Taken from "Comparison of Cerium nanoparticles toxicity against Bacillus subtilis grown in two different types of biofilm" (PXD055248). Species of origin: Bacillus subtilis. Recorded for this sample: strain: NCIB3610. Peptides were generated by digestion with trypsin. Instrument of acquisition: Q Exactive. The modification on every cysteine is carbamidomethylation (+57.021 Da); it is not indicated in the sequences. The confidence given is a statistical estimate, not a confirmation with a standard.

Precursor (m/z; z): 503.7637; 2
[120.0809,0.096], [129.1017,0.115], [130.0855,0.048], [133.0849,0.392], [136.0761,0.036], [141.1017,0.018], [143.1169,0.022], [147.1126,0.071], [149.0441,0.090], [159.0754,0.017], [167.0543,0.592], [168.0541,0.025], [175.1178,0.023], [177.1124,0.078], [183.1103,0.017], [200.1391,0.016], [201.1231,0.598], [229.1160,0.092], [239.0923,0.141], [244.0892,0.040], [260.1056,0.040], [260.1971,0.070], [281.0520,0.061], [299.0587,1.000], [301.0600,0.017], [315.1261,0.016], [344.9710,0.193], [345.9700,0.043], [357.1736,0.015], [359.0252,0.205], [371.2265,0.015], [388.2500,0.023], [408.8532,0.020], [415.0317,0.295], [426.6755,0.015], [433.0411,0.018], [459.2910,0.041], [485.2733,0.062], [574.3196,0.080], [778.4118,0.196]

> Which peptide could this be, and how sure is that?
DIGFDAQLK, 99%

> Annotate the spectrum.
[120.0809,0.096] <imm F>, [129.1017,0.115] <y1-H2O>, [130.0855,0.048] <y1-NH3>, [133.0849,0.392] <unknown>, [136.0761,0.036] <unknown>, [141.1017,0.018] <unknown>, [143.1169,0.022] <unknown>, [147.1126,0.071] <y1>, [149.0441,0.090] <unknown>, [159.0754,0.017] <unknown>, [167.0543,0.592] <unknown>, [168.0541,0.025] <unknown>, [175.1178,0.023] <unknown>, [177.1124,0.078] <unknown>, [183.1103,0.017] <unknown>, [200.1391,0.016] <unknown>, [201.1231,0.598] <a2>, [229.1160,0.092] <b2>, [239.0923,0.141] <unknown>, [244.0892,0.040] <unknown>, [260.1056,0.040] <unknown>, [260.1971,0.070] <y2>, [281.0520,0.061] <unknown>, [299.0587,1.000] <unknown>, [301.0600,0.017] <unknown>, [315.1261,0.016] <unknown>, [344.9710,0.193] <unknown>, [345.9700,0.043] <unknown>, [357.1736,0.015] <unknown>, [359.0252,0.205] <unknown>, [371.2265,0.015] <y3-NH3>, [388.2500,0.023] <y3>, [408.8532,0.020] <unknown>, [415.0317,0.295] <unknown>, [426.6755,0.015] <unknown>, [433.0411,0.018] <unknown>, [459.2910,0.041] <y4>, [485.2733,0.062] <unknown>, [574.3196,0.080] <y5>, [778.4118,0.196] <y7>

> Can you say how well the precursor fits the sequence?
The deviation from the calculated m/z of 503.7638 is -0.3 ppm.

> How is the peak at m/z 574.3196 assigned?
The identity of the m/z 574.3196 peak is y5: the last 5 residues (DAQLK), charge 1+.